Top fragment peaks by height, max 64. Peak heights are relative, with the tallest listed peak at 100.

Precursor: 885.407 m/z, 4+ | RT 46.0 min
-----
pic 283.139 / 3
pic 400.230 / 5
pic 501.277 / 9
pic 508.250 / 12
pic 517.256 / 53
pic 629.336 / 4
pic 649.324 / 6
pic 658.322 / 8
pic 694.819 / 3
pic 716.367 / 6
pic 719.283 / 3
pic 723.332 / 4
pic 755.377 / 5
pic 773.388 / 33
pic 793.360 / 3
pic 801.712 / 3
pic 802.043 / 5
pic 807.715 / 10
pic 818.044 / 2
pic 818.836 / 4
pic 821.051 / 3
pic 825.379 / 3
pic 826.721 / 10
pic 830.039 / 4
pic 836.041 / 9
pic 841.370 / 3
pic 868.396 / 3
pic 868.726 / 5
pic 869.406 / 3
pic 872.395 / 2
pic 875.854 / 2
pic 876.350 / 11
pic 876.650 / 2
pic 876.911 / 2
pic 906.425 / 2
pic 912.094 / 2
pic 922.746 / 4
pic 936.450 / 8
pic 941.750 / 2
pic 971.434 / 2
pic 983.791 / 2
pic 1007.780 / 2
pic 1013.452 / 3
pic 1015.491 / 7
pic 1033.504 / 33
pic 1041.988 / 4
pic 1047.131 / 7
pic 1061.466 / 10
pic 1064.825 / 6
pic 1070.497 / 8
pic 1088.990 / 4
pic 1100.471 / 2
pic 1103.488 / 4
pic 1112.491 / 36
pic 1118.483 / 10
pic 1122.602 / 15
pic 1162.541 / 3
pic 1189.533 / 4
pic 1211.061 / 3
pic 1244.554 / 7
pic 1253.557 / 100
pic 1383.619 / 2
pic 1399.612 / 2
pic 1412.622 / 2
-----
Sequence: GGTNPYSQQQGPPSGPQQGHGYPGQPYGSQTPQR
How sure: confident
PTMs: none; Elemental formula: C151H220N48O52; Monoisotopic mass: 3537.6046 Da; Explained intensity: 76%; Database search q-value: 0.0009; Protein: AT-rich interactive domain-containing protein 1A (Arid1a, A2BH40); Protein positions: 398-431; Protein's organism: Mus musculus
Peak identities:
-----
pic 283.139 / 3 <internal QGP>
pic 400.230 / 5 <y3>
pic 501.277 / 9 <y4>
pic 508.250 / 12 <y9-H2O^2>
pic 517.256 / 53 <y9^2>
pic 629.336 / 4 <y5>
pic 649.324 / 6 <?>
pic 658.322 / 8 <y12^2>
pic 694.819 / 3 <?>
pic 716.367 / 6 <y6>
pic 719.283 / 3 <?>
pic 723.332 / 4 <?>
pic 755.377 / 5 <y7-H2O>
pic 773.388 / 33 <y7>
pic 793.360 / 3 <?>
pic 801.712 / 3 <?>
pic 802.043 / 5 <?>
pic 807.715 / 10 <y23^3>
pic 818.044 / 2 <?>
pic 818.836 / 4 <?>
pic 821.051 / 3 <?>
pic 825.379 / 3 <?>
pic 826.721 / 10 <y24^3>
pic 830.039 / 4 <?>
pic 836.041 / 9 <?>
pic 841.370 / 3 <?>
pic 868.396 / 3 <?>
pic 868.726 / 5 <?>
pic 869.406 / 3 <y25^3>
pic 872.395 / 2 <?>
pic 875.854 / 2 <?>
pic 876.350 / 11 <?>
pic 876.650 / 2 <?>
pic 876.911 / 2 <?>
pic 906.425 / 2 <?>
pic 912.094 / 2 <y26^3>
pic 922.746 / 4 <?>
pic 936.450 / 8 <y8>
pic 941.750 / 2 <?>
pic 971.434 / 2 <?>
pic 983.791 / 2 <y28^3>
pic 1007.780 / 2 <?>
pic 1013.452 / 3 <?>
pic 1015.491 / 7 <y9-H2O>
pic 1033.504 / 33 <y9>
pic 1041.988 / 4 <y19^2>
pic 1047.131 / 7 <?>
pic 1061.466 / 10 <b10>
pic 1064.825 / 6 <?>
pic 1070.497 / 8 <y20^2>
pic 1088.990 / 4 <?>
pic 1100.471 / 2 <b11-H2O>
pic 1103.488 / 4 <b22-H2O^2>
pic 1112.491 / 36 <b22^2>
pic 1118.483 / 10 <b11>
pic 1122.602 / 15 <?>
pic 1162.541 / 3 <y22^2>
pic 1189.533 / 4 <b24^2>
pic 1211.061 / 3 <y23^2>
pic 1244.554 / 7 <b25-H2O^2>
pic 1253.557 / 100 <b25^2>
pic 1383.619 / 2 <b27^2>
pic 1399.612 / 2 <b14>
pic 1412.622 / 2 <?>
-----

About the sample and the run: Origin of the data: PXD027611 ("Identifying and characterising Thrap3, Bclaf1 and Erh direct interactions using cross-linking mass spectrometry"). The sample is from Mus musculus. Endogenous BAF complex was immunoprecipitated with an anti-Arid1a antibody from mouse embryonic stem cell nuclear extracts and cross-linked on beads with the MS-cleavable cross-linker DSSO to map protein interaction surfaces. Several independent cross-linking experiments were analysed, revealing cross-links among co-purifying Thrap3, Bclaf1 and Erh. Conditions of this sample: strain: mouse embryonic stem cells; material: nuclear extract; treatment: DSSO cross-linking; extract: anti-ARID1A immunoprecipitation, high-pH reversed-phase fractionated. For digestion, trypsin was used. Setup: Orbitrap Fusion Lumos, CID.